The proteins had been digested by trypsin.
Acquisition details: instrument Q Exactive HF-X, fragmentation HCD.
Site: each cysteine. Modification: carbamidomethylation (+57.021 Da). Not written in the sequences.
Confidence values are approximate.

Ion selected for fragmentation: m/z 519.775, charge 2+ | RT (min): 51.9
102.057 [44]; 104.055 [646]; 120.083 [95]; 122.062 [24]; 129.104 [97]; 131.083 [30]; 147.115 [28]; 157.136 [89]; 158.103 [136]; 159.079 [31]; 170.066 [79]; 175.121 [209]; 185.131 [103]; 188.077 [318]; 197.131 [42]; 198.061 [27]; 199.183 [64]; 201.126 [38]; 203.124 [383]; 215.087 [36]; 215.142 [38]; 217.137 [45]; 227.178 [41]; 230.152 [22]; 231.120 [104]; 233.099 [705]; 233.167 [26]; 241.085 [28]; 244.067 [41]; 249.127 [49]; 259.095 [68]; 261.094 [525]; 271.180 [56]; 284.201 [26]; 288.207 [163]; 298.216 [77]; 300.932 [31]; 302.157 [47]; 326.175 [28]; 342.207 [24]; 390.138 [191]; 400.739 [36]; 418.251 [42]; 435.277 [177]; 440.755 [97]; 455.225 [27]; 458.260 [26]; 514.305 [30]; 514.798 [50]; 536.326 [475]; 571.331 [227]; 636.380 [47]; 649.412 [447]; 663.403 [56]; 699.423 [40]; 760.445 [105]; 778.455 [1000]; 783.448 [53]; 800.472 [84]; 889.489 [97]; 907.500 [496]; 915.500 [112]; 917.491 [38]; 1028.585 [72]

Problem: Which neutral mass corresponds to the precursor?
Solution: Computed: 1037.535 Da. Method: (m/z − 1.00728) × 2.

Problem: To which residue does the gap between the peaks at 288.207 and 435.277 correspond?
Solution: The difference is 147.070, which corresponds to phenylalanine (F), residue mass 147.068.

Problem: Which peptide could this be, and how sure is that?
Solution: MEELTFLR
Assignment confidence: very high, 99%

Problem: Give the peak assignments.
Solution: 175.12 is y1, 288.21 is y2, 435.28 is y3, 536.33 is y4, 649.41 is y5, 778.46 is y6, 907.50 is y7, 261.09 is b2, 390.14 is b3, 271.18 is y2-17, 418.25 is y3-17, 760.45 is y6-18, 889.49 is y7-18, 233.10 is a2, 197.13 is int LT-18, 215.14 is int LT, 241.09 is int EE-18, 249.13 is int TF, 259.10 is int EE, 102.06 is imm. E, 104.06 is imm. M, 120.08 is imm. F
Probably mixed in: MVAILLDTKGPEIR, 3+, precursor 519.31. Ions: 231.12 is b2, 302.16 is b3, 514.31 is y4, 571.33 is y5, 699.42 is y6, 800.47 is y7, 915.50 is y8, 1028.59 is y9